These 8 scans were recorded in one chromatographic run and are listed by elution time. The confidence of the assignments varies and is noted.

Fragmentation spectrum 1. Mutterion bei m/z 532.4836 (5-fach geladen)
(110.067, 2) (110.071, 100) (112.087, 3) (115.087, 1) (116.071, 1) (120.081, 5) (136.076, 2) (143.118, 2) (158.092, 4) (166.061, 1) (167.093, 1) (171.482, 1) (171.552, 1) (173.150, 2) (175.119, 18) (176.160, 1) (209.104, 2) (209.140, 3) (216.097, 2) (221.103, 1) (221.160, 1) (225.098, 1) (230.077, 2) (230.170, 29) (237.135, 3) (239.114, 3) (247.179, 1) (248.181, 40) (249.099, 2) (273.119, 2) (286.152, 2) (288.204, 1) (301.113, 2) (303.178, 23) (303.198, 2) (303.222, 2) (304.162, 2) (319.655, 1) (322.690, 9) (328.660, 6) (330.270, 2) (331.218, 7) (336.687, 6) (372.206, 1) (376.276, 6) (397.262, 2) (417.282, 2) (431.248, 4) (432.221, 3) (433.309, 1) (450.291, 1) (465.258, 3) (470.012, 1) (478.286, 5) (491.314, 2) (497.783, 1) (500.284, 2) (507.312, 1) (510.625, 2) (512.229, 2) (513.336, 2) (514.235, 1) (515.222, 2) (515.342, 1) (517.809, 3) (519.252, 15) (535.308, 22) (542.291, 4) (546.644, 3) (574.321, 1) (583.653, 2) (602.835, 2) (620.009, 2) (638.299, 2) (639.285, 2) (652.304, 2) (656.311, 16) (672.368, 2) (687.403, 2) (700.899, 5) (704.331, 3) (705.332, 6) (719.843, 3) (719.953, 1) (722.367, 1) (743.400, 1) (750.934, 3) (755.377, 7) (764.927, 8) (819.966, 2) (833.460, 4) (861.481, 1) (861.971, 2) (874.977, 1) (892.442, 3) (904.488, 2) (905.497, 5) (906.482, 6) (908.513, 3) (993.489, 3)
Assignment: no reliable match

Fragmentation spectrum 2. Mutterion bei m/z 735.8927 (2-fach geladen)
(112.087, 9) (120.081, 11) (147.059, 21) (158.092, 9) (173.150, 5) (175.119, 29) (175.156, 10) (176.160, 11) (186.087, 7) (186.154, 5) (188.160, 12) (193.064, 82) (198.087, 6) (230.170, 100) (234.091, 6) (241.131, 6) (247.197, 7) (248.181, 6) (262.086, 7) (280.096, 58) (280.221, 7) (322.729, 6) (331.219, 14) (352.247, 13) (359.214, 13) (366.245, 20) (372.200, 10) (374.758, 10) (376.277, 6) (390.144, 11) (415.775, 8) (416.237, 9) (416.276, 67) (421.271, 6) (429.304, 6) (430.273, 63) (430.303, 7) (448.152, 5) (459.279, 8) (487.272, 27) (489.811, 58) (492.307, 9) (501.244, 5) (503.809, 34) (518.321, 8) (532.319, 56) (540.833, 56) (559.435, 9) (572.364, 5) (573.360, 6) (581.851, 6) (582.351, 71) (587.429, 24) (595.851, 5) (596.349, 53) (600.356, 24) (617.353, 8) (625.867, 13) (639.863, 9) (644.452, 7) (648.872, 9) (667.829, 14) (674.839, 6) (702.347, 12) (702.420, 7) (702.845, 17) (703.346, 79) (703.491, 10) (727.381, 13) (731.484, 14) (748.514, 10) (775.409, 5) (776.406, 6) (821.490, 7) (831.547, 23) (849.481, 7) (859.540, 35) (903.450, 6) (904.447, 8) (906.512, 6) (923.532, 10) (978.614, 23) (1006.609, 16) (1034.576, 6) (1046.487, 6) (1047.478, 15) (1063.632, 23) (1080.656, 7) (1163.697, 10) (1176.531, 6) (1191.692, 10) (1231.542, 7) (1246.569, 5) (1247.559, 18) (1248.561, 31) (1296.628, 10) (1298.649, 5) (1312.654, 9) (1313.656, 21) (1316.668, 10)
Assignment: [+229.1629]-K[+229.1629]GSQFGQSC[+71.0371]
Posterior probability: 90%
Peaks accounted for: 230.17 whole tag, 193.06 y1+, 430.27 b4++, 280.10 y2+, 532.32 b6++, 596.35 b7++, 859.54 b4+, 503.81 b5++, 587.43 b1+, 831.55 a4+, 978.61 a5+, 1063.63 b6+, 1006.61 b5+, 731.48 b3+, 727.38 precursor-NH3++, 390.14 y3-H2O+, 120.08 imm. F, 1191.69 b7+, 703.49 a3+, 1163.70 a7+, 639.86 b8++, 559.44 a1+, 262.09 y2-H2O+, 644.45 b2+, 421.27 b4-H2O++, 448.15 y4-NH3+

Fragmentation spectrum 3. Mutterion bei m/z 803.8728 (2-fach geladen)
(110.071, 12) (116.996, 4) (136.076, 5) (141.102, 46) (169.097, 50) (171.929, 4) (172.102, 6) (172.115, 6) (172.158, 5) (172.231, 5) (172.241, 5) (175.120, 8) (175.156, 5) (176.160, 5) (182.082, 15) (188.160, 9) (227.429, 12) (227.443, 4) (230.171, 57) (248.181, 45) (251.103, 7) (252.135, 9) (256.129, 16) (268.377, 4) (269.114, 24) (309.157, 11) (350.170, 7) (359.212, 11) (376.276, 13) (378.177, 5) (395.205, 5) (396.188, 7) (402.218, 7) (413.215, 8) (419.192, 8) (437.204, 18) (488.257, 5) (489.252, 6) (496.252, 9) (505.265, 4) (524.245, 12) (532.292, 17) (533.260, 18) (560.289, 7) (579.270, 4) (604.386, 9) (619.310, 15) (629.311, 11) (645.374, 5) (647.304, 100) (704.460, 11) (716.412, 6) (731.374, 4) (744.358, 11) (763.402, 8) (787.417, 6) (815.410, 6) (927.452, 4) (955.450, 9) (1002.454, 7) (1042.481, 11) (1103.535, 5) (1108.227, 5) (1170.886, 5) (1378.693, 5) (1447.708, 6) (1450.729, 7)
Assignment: [+229.1629]-EC[+71.0371]NPPNSQPASY
Posterior probability: 90%
Peaks accounted for: 647.30 b3+, 230.17 whole tag, 269.11 y2+, 437.20 y4+, 533.26 b2+, 256.13 internal-PAS, 619.31 a3+, 182.08 y1+, 524.25 internal-PPNSQ, 309.16 internal-NPP, 744.36 b4+, 1042.48 b7+, 359.21 b1+, 955.45 b6+, 419.19 y4-H2O+, 396.19 internal-PPNS, 251.10 y2-H2O+, 136.08 imm. Y, 927.45 a6+, 505.27 a2+

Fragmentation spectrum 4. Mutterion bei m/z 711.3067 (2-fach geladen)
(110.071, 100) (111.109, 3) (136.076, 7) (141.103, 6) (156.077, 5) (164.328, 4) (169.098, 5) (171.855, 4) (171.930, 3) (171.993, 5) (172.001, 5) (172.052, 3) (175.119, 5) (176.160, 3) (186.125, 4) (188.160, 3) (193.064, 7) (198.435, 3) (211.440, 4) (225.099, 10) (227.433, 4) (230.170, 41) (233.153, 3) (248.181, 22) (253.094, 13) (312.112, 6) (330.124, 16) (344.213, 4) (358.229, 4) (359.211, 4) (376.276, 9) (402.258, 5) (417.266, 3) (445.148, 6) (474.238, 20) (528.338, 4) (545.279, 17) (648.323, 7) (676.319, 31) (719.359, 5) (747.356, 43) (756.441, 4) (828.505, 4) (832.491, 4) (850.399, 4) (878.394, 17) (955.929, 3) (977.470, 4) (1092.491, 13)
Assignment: [+229.1629]-EDAMAMVDHC[+71.0371]
Posterior probability: 90%
Peaks accounted for: 110.07 imm. H, 747.36 b5+, 230.17 whole tag, 676.32 b4+, 474.24 b2+, 878.39 b6+, 545.28 b3+, 330.12 y2+, 1092.49 b8+, 253.09 internal-DH, 225.10 internal-DH-CO, 193.06 y1+, 648.32 a4+, 445.15 y3+, 312.11 y2-H2O+, 719.36 a5+, 977.47 b7+, 850.40 a6+, 359.21 b1+

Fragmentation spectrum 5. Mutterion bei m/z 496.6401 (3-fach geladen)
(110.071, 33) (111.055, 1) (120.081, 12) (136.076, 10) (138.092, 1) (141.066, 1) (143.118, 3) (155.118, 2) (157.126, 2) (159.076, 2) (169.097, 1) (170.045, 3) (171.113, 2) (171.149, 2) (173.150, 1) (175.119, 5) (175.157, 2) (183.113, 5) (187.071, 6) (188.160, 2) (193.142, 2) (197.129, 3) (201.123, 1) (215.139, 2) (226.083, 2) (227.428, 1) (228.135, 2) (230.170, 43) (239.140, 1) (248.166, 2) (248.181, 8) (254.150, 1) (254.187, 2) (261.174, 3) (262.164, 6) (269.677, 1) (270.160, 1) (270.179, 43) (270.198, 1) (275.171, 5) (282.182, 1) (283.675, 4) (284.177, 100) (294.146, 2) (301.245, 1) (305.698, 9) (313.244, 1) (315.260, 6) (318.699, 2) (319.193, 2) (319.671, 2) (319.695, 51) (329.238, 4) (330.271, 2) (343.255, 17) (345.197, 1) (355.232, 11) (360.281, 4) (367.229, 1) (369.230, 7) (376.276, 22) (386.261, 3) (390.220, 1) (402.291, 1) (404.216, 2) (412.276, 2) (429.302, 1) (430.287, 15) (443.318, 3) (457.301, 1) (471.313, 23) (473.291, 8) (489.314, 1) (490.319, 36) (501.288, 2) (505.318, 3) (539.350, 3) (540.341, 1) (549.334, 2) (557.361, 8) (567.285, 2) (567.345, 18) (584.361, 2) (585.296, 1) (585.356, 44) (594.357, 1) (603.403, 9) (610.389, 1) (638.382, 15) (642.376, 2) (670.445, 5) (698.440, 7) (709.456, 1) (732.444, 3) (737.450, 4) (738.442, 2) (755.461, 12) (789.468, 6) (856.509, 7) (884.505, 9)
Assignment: (+229.16)-LQNLGELNK(+229.16) isolated at M+1
Posterior probability: 99%
Peaks accounted for: 585.36 b3+, 230.17 whole tag, 490.32 y2+, 471.31 b2+, 376.28 y1+, 567.35 b3-H2O+, 343.26 b1+, 755.46 b5+, 884.51 b6+, 603.40 y3+, 557.36 a3+, 473.29 y2-NH3+, 698.44 b4+, 856.51 a6+, 789.47 y5+, 315.26 a1+, 670.45 a4+, 737.45 b5-H2O+, 732.44 y4+, 443.32 a2+, 738.44 b5-NH3+

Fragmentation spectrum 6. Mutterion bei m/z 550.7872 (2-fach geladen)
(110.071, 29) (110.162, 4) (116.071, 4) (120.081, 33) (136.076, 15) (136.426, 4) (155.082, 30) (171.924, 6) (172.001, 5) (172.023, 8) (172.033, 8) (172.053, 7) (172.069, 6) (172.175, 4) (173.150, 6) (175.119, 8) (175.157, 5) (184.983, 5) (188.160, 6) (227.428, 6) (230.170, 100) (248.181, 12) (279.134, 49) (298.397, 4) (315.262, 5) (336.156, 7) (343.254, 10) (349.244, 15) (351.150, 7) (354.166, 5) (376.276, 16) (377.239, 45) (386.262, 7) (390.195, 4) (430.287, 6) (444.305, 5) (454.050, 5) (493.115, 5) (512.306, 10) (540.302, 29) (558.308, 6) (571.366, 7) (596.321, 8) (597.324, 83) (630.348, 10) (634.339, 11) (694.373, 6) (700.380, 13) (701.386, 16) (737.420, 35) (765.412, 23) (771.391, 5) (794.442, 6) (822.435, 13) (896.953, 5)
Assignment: (+229.16)-FYGPAGPY
Posterior probability: 99%
Peaks accounted for: 230.17 whole tag, 597.32 b3+, 279.13 y2+, 377.24 b1+, 737.42 a5+, 120.08 imm. F, 155.08 internal-GP, 540.30 b2+, 765.41 b5+, 349.24 a1+, 136.08 imm. Y, 822.44 b6+, 512.31 a2+, 336.16 y3+, 794.44 a6+, 694.37 b4+

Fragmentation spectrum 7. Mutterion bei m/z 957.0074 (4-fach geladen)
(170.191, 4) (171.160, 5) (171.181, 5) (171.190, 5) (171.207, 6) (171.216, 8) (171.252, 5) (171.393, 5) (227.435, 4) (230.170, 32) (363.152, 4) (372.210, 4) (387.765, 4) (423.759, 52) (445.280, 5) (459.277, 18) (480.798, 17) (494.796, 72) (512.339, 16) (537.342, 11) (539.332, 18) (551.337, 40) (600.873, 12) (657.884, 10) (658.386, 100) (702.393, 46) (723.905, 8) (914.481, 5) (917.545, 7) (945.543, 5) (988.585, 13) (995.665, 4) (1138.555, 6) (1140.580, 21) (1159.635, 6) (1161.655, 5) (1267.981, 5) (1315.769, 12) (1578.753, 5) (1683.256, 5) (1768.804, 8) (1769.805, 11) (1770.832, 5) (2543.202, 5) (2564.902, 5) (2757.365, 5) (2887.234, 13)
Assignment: [+229.1629]-K[+229.1629]SGDAAIVDMVPGK[+229.1629]PMC[+71.0371]VESFSDYPPLGR
Posterior probability: 90%
Peaks accounted for: 658.39 b9++, 494.80 b6++, 423.76 b4++, 702.39 y6+, 551.34 b7++, 230.17 whole tag, 1140.58 y18++, 459.28 b5++, 539.33 y5+, 512.34 internal-PGK[+229.1629], 988.59 b6+, 600.87 b8++, 1315.77 b9+, 1769.81 y15+ 13C, 1768.80 y15+, 723.91 b10++, 917.55 b5+, 1138.56 y10+, 914.48 internal-PGK[+229.1629]PMC[+71.0371]

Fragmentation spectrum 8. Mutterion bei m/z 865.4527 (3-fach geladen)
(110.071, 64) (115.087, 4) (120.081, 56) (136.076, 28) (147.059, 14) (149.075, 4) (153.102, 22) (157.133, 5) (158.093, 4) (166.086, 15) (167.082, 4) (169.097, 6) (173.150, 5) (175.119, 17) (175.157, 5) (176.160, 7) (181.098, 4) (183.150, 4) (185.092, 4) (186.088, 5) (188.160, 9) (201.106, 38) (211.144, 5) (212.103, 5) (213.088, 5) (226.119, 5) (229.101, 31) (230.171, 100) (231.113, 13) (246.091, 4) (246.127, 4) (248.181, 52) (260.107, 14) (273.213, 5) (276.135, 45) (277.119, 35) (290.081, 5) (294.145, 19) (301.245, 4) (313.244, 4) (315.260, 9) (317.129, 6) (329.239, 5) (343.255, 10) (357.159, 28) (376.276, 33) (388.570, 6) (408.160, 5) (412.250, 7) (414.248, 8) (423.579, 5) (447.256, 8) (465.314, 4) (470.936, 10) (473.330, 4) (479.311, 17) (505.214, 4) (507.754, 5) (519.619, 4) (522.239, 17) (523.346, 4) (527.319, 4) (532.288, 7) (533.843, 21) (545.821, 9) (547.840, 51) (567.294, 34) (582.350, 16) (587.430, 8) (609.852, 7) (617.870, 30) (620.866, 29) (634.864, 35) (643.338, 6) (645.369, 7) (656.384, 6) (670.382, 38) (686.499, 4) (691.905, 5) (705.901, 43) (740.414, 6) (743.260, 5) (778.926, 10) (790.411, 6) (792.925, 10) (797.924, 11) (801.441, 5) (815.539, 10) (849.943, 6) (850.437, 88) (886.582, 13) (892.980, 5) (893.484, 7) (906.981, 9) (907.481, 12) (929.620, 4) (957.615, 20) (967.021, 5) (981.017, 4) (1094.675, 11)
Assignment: [+229.1629]-K[+229.1629]VEAAHC[+71.0371]AAC[+71.0371]DLFIPMQF
Posterior probability: 90%
Peaks accounted for: 230.17 whole tag, 850.44 b11++, 110.07 imm. H, 120.08 imm. F, 547.84 b6++, 276.14 y2-H2O+, 705.90 b9++, 670.38 b8++, 277.12 y2-NH3+, 634.86 b7++, 357.16 internal-PMQ, 957.62 b5+, 294.15 y2+, 522.24 y4+, 479.31 b5++, 166.09 y1+, 886.58 b4+, 907.48 b12++ 13C, 1094.68 b6+, 815.54 b3+, 792.93 b10++, 906.98 b12++, 587.43 b1+, 317.13 internal-C[+71.0371]AA, 408.16 y3-NH3+, 929.62 a5+, 505.21 y4-NH3+, 686.50 b2+

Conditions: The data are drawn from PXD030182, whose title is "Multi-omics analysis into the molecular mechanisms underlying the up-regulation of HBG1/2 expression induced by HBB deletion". Material from Homo sapiens was analysed. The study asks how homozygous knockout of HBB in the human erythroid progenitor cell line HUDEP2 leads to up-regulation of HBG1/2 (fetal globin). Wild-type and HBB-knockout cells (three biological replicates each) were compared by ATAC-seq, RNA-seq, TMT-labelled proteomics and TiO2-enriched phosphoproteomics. FASP trypsin digestion, 6-plex TMT labelling, HPLC peptide fractionation, TiO2 phosphopeptide enrichment; nano-LC (EASY-nLC 1000) C18 gradient with formic acid/acetonitrile, Orbitrap Exploris 480, DDA top-15 HCD. Sample conditions: strain: HUDEP2; material: cells; mixed conditions: wild type and HBB knockout. Digestion protease: trypsin. How were the ions fragmented? By HCD.